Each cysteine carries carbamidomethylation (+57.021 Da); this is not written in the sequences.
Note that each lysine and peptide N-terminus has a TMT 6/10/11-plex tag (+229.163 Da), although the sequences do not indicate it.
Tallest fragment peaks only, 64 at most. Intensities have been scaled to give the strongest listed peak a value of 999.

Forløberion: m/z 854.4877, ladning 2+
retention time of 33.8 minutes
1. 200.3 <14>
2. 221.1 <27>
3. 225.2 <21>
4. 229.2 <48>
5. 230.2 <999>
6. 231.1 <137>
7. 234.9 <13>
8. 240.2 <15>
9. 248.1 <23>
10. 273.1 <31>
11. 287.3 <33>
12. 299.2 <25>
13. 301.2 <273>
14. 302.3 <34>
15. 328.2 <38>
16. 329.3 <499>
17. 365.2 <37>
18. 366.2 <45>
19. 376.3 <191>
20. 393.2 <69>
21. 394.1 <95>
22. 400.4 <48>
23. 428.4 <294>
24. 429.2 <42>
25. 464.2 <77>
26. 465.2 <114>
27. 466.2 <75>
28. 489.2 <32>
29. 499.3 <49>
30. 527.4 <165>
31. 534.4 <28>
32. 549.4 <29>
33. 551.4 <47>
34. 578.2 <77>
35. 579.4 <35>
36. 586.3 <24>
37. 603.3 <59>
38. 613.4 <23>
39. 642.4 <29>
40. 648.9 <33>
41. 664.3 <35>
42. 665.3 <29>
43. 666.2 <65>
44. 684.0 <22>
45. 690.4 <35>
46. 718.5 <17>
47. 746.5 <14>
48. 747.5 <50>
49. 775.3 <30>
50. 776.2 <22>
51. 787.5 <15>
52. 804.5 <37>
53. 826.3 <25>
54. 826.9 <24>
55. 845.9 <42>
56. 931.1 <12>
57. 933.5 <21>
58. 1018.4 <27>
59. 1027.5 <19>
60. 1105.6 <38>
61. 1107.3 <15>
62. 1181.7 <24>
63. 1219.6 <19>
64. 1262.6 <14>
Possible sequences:
1. VVVYGGEGDNLK	almost certain, 99%
Modifications: only the fixed ones
Elemental formula: C71[13C]8H128N16[15N]2O23
Error: -0.0 ppm
Backbone bonds with an ion: 10 of 11
Protein: E3 ubiquitin-protein ligase HECTD3 (Hectd3, Q3U487)
Position in protein: 310-321
Organism: Mus musculus
Explained peaks: 376.3 is y1, 489.2 is y2, 603.3 is y3, 718.5 is y4, 1181.7 is y9, 329.3 is b1, 428.4 is b2, 527.4 is b3, 747.5 is b5, 804.5 is b6, 933.5 is b7, 1105.6 is b9, 1219.6 is b10, 586.3 is y3-NH3, 301.2 is a1, 400.4 is a2, 499.3 is a3, 429.2 is b2 iso1

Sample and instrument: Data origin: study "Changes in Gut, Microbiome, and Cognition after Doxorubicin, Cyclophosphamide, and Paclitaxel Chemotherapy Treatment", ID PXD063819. Source species: Mus musculus. Peptides were generated by digestion with trypsin. Which instrument? Orbitrap Eclipse. Fragment m/z values are accurate only to about 0.5.